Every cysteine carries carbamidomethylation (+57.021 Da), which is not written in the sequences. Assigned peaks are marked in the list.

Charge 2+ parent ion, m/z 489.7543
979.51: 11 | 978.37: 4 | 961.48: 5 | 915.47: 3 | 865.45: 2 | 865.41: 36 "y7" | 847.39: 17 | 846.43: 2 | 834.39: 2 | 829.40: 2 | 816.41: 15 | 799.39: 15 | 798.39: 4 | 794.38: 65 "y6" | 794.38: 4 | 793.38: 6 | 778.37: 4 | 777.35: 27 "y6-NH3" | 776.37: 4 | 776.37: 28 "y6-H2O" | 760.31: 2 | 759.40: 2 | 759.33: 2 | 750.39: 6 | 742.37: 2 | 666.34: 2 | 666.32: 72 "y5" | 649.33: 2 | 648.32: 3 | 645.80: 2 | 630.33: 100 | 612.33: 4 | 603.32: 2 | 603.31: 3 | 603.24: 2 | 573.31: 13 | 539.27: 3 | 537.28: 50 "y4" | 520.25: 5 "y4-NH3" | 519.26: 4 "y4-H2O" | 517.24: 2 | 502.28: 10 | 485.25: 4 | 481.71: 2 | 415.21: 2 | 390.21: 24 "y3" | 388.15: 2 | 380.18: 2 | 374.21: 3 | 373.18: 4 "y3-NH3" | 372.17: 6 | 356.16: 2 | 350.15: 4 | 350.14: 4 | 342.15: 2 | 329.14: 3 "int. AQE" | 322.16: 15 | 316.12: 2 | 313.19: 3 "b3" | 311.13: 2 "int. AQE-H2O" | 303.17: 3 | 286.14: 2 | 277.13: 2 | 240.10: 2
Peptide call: LAQEFSQR
Probability: 0.99
Modifications: none; Molecular formula: C42H67N13O14; Error: +1.0 ppm; Intensity explained: 50%; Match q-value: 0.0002; From protein: DNA topoisomerase 4 subunit A (parC, O54478); Measured neutral mass: 977.494 Da; Stretches of unproven order: S6-R8
Another precursor seems to contribute: YWGAQAQR (2+, m/z 490.24): b2 350.15, y4 502.28, y5 573.31, y6 630.33, y7 816.41

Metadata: Derived from Caulobacter vibrioides NA1000. Recorded for this sample: strain: NA1000; medium: PYE. Cleaved with trypsin. Which instrument? timsTOF Pro.